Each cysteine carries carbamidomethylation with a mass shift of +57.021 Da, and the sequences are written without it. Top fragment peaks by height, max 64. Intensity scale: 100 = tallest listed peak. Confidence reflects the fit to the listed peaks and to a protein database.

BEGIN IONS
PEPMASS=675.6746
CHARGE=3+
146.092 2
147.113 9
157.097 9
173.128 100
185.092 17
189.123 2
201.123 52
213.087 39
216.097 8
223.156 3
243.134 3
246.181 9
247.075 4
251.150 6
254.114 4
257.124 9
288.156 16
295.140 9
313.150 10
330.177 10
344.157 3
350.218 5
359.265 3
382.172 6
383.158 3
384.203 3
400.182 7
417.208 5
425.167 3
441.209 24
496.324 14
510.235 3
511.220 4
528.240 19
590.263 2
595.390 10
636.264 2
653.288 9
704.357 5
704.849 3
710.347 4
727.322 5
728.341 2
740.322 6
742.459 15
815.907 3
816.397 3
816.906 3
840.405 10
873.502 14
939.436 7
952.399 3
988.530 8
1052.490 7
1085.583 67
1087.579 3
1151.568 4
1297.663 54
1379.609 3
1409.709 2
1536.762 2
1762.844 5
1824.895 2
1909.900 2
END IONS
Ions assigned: {"y1 +K": 147.113, "y2 +V": 246.181, "y3 +I": 359.265, "y4 +H": 496.324, "y5 +V": 595.390, "y6 +F": 742.459, "y7 +M": 873.502, "y8 +D": 988.530, "y9 +P": 1085.583, "y11 +PD": 1297.663, "y16": 1824.895, "b2 +SL": 201.123, "b3 +S": 288.156, "y12-H2O(2+)": 704.357, "y12-NH3(2+)": 704.849, "y13-NH3": 1536.762, "b7-H2O": 710.347, "a2": 173.128, "internal-SP-CO": 157.097, "internal-SP": 185.092, "internal-PD": 213.087, "internal-SQ": 216.097, "internal-HI-CO": 223.156, "internal-DM": 247.075, "internal-HI": 251.150, "internal-QQ": 257.124, "internal-PSQ-H2O": 295.140, "internal-PSQ": 313.150, "internal-SQQ": 344.157, "internal-VHI": 350.218, "internal-FVH": 384.203, "internal-SPSQ": 400.182, "internal-PDPD": 425.167, "internal-PSQQ": 441.209, "internal-PDMFV": 590.263, "internal-PSQQPD": 653.288, "internal-PDMFVH": 727.322}
Peptide candidates:
- SLSPSQQPDPDMFVHIVK (prob. 99%)
Modifications: none
Precursor error: -0.9 ppm
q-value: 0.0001
Neutral mass: 2024.002 Da
Order not fixed by the main ion series: S1-L2, P4-Q7, P8-D9

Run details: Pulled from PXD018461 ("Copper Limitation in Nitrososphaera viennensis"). The sample comes from Nitrososphaera viennensis EN76. Enzyme: trypsin. Instrument used: Q Exactive Plus. Fragment peaks have been charge-reduced to 1+ wherever their charge could be determined.